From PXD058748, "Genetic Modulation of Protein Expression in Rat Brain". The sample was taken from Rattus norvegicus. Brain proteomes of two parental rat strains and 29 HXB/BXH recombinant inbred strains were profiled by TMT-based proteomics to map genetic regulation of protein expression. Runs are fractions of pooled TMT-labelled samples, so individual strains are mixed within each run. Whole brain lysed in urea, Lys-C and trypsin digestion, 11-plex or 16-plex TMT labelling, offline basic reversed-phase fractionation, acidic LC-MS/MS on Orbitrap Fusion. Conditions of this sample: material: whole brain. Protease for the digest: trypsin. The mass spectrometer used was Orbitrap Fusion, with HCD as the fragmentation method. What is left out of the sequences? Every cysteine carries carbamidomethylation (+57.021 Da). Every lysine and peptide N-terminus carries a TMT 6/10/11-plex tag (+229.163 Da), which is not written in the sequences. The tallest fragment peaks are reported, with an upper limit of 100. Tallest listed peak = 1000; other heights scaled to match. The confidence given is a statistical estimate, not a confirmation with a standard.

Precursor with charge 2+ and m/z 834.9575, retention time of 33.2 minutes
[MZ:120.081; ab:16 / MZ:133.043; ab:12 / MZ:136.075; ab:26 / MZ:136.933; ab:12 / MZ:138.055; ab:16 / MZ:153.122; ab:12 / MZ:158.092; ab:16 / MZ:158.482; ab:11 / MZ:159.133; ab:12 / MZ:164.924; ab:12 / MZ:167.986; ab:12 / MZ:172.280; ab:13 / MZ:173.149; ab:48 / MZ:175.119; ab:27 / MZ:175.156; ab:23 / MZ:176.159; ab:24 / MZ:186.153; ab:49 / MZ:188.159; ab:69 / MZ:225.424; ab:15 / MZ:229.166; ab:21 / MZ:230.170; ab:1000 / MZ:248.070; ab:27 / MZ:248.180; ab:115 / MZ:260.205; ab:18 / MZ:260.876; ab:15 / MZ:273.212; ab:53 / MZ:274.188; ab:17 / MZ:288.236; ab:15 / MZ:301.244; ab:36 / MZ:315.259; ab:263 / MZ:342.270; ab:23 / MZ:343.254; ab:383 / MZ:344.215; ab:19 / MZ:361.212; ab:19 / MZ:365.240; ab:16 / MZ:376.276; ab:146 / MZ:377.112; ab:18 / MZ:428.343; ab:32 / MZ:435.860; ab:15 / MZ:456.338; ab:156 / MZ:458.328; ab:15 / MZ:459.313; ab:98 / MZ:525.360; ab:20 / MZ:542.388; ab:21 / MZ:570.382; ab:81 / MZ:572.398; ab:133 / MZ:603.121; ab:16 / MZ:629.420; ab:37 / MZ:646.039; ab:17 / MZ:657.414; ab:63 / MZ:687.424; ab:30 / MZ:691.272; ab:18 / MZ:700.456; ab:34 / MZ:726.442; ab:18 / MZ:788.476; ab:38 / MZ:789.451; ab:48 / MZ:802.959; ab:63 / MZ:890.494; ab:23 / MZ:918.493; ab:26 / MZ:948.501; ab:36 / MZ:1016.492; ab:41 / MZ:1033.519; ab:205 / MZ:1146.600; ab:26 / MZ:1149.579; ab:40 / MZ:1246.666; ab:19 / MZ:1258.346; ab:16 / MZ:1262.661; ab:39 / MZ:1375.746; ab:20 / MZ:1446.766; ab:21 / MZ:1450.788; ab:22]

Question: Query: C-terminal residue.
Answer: K, that is, lysine.

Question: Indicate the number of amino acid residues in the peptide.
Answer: Peptide length = 10 residues.

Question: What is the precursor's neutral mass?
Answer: 1667.900 Da, which is the difference m/z − 1.00728 multiplied by 2.

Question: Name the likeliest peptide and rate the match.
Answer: {"ILNSCTDLM(+15.99)K": "firm"}

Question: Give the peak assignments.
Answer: 376.276 is y1 | 343.254 is b1 | 456.338 is b2 | 570.382 is b3 | 657.414 is b4 | 918.493 is b6 | 1033.519 is b7 | 1146.600 is b8 | 459.313 is y2-CH4SO | 572.398 is y3-CH4SO | 687.424 is y4-CH4SO | 788.476 is y5-CH4SO | 948.501 is y6-CH4SO | 1149.579 is y8-CH4SO | 1262.661 is y9-CH4SO | 1016.492 is b7-NH3 | 315.259 is a1 | 428.343 is a2 | 542.388 is a3 | 629.420 is a4 | 890.494 is a6 | 802.959 is precursor-CH4SO^2 | 377.112 is CTD internal | 133.043 is immonium C(cam) | 230.170 is whole tag

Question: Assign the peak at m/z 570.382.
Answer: m/z 570.382, ion b3, the first 3 residues (ILN), charge 1+.

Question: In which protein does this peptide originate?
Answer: Huntingtin-interacting protein 1-related protein (Hip1r, Q99PW9), residues 834 to 843; it is shared, with other genes numbering 1.

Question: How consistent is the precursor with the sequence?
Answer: theoretical_mz=834.9569; error=+0.7 ppm.